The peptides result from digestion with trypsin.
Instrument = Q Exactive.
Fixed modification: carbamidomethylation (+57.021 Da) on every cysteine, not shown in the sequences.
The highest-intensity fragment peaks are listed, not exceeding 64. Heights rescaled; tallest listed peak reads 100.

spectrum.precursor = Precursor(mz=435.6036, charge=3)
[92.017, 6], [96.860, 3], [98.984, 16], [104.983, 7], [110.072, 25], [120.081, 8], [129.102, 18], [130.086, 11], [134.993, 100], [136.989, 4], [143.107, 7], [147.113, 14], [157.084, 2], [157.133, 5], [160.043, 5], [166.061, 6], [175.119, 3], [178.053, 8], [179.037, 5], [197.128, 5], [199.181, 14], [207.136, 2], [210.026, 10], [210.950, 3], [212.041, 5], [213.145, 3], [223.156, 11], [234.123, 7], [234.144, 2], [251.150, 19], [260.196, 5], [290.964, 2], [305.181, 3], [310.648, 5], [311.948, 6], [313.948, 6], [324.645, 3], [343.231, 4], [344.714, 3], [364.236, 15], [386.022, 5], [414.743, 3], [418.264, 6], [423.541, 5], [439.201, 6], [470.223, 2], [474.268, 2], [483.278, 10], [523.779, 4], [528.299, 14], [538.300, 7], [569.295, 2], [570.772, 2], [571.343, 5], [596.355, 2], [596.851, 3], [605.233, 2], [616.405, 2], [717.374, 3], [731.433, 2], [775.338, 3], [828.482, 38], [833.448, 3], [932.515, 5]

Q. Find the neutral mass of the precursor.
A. First m/z − 1.00728, then × 3: 1303.789 Da.

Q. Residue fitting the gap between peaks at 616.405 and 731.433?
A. A gap of 115.028 fits aspartate (D), residue mass 115.027.

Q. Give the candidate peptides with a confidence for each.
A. ILLHPDSGLVLK
Confidence: confident
Not ruled out: none in contention

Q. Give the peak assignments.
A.
mz,ion
147.11,y1+
260.20,y2+
616.41,y6+
731.43,y7+
828.48,y8+
414.74,y8++
483.28,y9++
596.36,y11++
833.45,b8+
129.10,y1-H2O+
130.09,y1-NH3+
474.27,y9-H2O++
199.18,a2+
364.24,int(LLH)
470.22,int(PDSGL)
569.30,int(PDSGLV)
110.07,immonium H
596.85,y11++ iso1
Probably mixed in: DSDRMLGLLASK (3+), giving y2+ 234.14, y3+ 305.18, y4+ 418.26, b5+ 605.23, b7+ 775.34